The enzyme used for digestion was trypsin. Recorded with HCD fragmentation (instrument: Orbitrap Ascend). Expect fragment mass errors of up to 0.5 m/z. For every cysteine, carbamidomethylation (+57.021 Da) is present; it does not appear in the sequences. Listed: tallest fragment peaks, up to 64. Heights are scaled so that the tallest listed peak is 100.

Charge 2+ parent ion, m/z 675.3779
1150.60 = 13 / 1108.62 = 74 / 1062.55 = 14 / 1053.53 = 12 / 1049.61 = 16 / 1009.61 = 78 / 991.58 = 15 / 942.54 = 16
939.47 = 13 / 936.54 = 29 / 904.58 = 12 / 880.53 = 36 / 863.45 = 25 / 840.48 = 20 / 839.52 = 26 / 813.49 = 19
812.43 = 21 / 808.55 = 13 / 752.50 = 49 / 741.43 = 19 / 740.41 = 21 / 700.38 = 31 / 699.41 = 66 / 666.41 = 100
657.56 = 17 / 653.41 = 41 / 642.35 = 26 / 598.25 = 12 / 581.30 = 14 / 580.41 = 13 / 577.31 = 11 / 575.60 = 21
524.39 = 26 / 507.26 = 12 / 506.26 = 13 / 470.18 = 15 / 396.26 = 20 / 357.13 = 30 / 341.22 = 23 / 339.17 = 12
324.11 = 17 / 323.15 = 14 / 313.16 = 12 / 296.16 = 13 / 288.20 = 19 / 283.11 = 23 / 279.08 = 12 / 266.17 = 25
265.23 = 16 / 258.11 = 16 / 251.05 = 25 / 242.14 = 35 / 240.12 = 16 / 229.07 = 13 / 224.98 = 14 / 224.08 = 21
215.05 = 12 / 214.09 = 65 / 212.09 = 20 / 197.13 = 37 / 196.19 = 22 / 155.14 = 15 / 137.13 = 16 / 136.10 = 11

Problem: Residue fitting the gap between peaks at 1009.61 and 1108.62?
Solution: Delta = 99.01; match: valine (V) (residue mass 99.07).

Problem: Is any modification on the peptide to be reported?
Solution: Yes, this peptide has a heavy SILAC label on K11.

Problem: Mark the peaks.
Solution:
- 155.14: y1 +K[Label:13C(6)15N(2)]
- 283.11: y2 +Q
- 396.26: y3 +I
- 524.39: y4 +Q
- 653.41: y5 +E
- 752.50: y6 +V
- 880.53: y7 +Q
- 1009.61: y8 +E
- 1108.62: y9 +V
- 242.14: b2 +QL
- 341.22: b3 +V
- 470.18: b4 +E
- 598.25: b5 +Q
- 137.13: y1-H2O
- 265.23: y2-H2O
- 266.17: y2-NH3
- 506.26: y4-H2O
- 991.58: y8-H2O
- 224.08: b2-H2O
- 323.15: b3-H2O
- 580.41: b5-H2O
- 581.30: b5-NH3
- 808.55: b7-H2O
- 936.54: b8-H2O
- 1049.61: b9-H2O
- 214.09: a2
- 313.16: a3
- 666.41: prec-H2O++

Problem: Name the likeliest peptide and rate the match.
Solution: QLVEQVEQIQK[Label:13C(6)15N(2)], very high

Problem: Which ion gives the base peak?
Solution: The signal at m/z 666.41 corresponds to prec-H2O++, namely the whole peptide after loss of water.